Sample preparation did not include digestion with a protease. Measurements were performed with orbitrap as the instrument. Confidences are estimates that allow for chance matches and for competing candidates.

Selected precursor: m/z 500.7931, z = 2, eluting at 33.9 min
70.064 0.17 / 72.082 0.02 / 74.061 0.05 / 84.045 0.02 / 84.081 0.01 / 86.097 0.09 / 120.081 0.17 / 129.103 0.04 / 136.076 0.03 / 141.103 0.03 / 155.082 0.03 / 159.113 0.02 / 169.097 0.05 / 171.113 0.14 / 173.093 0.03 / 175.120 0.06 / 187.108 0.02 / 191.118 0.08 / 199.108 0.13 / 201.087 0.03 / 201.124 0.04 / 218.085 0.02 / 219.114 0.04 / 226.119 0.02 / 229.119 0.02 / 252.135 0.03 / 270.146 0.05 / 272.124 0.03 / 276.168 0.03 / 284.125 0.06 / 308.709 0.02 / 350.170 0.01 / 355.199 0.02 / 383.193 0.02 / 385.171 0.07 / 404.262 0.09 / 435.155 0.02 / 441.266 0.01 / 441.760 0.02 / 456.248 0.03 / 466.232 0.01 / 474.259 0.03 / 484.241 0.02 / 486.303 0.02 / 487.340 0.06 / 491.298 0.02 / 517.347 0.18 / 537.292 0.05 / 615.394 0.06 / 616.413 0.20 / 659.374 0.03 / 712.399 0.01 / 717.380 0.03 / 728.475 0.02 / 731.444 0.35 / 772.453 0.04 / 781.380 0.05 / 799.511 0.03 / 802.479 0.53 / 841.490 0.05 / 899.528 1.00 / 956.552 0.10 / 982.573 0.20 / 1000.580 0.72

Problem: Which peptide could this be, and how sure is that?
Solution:
1. TPADVIKTR - firm

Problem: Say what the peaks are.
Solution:
175.120	y1
276.168	y2
404.262	y3
517.347	y4
616.413	y5
308.709	y5++
731.444	y6
802.479	y7
899.528	y8
199.108	b2
270.146	b3
385.171	b4
484.241	b5
441.266	y8-H2O++
441.760	y8-NH3++
252.135	b3-H2O
466.232	b5-H2O
74.061	a1
171.113	a2
456.248	a5
1000.580	prec
141.103	int PA-CO
169.097	int PA
284.125	int PAD
383.193	int PADV
70.064	immonium P
72.082	immonium V
84.081	immonium K-NH3
86.097	immonium L/I

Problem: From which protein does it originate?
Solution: Electrogenic aspartate/glutamate antiporter SLC25A12, mitochondrial (SLC25A12, O75746), residues 537 to 545; the same sequence is also encoded elsewhere (other genes: 1).